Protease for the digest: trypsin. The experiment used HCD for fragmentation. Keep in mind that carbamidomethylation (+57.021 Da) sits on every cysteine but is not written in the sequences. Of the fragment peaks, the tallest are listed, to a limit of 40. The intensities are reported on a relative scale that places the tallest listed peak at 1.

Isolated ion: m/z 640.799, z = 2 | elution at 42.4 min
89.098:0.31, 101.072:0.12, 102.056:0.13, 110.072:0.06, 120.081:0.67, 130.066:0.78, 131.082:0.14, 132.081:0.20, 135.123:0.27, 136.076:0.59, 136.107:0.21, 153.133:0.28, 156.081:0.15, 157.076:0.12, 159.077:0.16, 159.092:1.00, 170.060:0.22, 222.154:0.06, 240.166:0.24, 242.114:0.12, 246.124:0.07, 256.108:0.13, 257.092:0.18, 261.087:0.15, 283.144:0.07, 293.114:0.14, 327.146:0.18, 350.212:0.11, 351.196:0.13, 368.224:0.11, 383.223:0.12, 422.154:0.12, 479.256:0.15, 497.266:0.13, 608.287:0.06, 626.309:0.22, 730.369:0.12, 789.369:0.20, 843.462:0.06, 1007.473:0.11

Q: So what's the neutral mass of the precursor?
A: 1279.583 Da, calculated as (m/z − 1.00728) × 2.

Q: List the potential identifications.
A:
  WSAFYEEQSK[Label:13C(6)] (prob. 99%)

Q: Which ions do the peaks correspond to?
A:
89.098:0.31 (n/a), 101.072:0.12 (imm Q), 102.056:0.13 (imm E), 110.072:0.06 (n/a), 120.081:0.67 (imm F), 130.066:0.78 (n/a), 131.082:0.14 (internal-SA-CO), 132.081:0.20 (n/a), 135.123:0.27 (y1-H2O), 136.076:0.59 (imm Y), 136.107:0.21 (y1-NH3), 153.133:0.28 (y1), 156.081:0.15 (n/a), 157.076:0.12 (n/a), 159.077:0.16 (internal-SA), 159.092:1.00 (imm W), 170.060:0.22 (n/a), 222.154:0.06 (y2-H2O), 240.166:0.24 (y2), 242.114:0.12 (n/a), 246.124:0.07 (a2), 256.108:0.13 (b2-H2O), 257.092:0.18 (n/a), 261.087:0.15 (n/a), 283.144:0.07 (n/a), 293.114:0.14 (internal-YE), 327.146:0.18 (b3-H2O), 350.212:0.11 (y3-H2O), 351.196:0.13 (y3-NH3), 368.224:0.11 (y3), 383.223:0.12 (n/a), 422.154:0.12 (internal-YEE), 479.256:0.15 (y4-H2O), 497.266:0.13 (y4), 608.287:0.06 (n/a), 626.309:0.22 (y5), 730.369:0.12 (n/a), 789.369:0.20 (y6), 843.462:0.06 (n/a), 1007.473:0.11 (y8)

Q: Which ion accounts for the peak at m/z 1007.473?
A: Peak m/z 1007.473 -> y8: the last 8 residues (AFYEEQSK), charge 1+.

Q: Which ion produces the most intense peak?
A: At m/z 159.092: imm W, corresponding to the immonium ion of tryptophan.